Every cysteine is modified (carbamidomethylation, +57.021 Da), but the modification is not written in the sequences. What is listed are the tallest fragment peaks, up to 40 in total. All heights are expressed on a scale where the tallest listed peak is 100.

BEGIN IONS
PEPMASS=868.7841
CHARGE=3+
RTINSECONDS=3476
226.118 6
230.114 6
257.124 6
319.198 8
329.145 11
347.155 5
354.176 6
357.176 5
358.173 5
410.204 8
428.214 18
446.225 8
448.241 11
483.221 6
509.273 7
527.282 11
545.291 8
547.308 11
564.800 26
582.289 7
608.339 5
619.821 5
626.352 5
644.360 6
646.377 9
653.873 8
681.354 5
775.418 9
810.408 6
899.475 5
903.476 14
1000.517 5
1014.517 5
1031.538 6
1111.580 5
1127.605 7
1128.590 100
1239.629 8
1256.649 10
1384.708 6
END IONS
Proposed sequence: STGTVVVTTATTTQQPQQQ[Deamidated]VVETAK
Match confidence: highly likely
Runners-up: STGTVVVTTATTTQQPQQ[Deamidated]QVVETAK - less likely
The doubt is over which residue is modified.
Elemental formula: C109H186N30O43 | Backbone bonds with an ion: 14 of 24 | Protein: Uncharacterized protein (KIW84_064789, A0A9D4WFA7) | Measured neutral mass: 2603.330 Da
Explained peaks for the leading candidate: 319.198 = y3 | 448.241 = y4 | 547.308 = y5 | 646.377 = y6 | 775.418 = y7 | 903.476 = y8 | 1031.538 = y9 | 1128.590 = y10 | 564.800 = y10^2 | 1256.649 = y11 | 1384.708 = y12 | 347.155 = b4 | 446.225 = b5 | 545.291 = b6 | 644.360 = b7 | 1014.517 = y9-17 | 1239.629 = y11-17 | 619.821 = y11-18^2 | 329.145 = b4-18 | 428.214 = b5-18 | 527.282 = b6-18 | 626.352 = b7-18 | 899.475 = b10-18 | 226.118 = int QP | 230.114 = int TQ | 257.124 = int QQ | 354.176 = int QQP | 357.176 = int QQ[Deamidated]V | 358.173 = int TQQ | 483.221 = int PQQQ[Deamidated] | 582.289 = int PQQQ[Deamidated]V | 681.354 = int PQQQ[Deamidated]VV

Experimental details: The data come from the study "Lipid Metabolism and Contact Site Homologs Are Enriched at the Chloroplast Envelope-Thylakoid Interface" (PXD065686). The sample originates from Lathyrus oleraceus. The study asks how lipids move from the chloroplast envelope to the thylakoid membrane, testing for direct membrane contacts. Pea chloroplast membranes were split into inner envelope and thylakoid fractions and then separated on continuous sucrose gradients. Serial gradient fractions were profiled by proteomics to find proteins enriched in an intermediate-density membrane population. Recorded for this sample: material: chloroplast membrane fraction; extract: sucrose gradient membrane fraction, in-gel tryptic digest. Proteolytic enzyme: trypsin. Instrument for these spectra: Orbitrap Eclipse.